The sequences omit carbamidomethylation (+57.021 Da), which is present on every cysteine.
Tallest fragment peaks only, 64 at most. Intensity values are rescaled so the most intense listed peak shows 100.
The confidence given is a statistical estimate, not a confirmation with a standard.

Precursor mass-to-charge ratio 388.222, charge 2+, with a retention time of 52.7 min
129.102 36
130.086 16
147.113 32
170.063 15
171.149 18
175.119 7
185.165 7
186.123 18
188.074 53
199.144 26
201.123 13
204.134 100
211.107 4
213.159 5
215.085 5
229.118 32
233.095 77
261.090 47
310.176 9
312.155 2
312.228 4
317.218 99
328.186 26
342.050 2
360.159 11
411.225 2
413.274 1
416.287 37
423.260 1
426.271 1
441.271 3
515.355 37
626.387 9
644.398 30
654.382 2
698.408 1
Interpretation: MEVVLGK (prob. 99%)
Calculated monoisotopic mass: 774.4310 Da | Cleavage: one end was not made by the enzyme
Assigned peaks:
y1-H2O+: 129.102
y1-NH3+: 130.086
y1+: 147.113
internal-VV-CO: 171.149
internal-VL-CO: 185.165
y2-H2O+: 186.123
internal-VV: 199.144
internal-EV-CO: 201.123
y2+: 204.134
internal-EV-H2O: 211.107
internal-VL: 213.159
internal-EV: 229.118
a2+: 233.095
b2+: 261.090
internal-EVV-H2O: 310.176
internal-VVL: 312.228
y3+: 317.218
internal-EVV: 328.186
b3+: 360.159
y4+: 416.287
internal-EVVL: 441.271
y5+: 515.355
y6-H2O+: 626.387
y6+: 644.398

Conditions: Organisms in this study: Homo sapiens and Mus musculus. Affinity-purified complexes digested with iST kit, heavy peptides spiked in; nanoUPLC C18 column, 60 min gradient, Orbitrap Exploris 480 in PRM mode and DDA. Proteins were digested with trypsin. Note that the instrument was Orbitrap Exploris 480.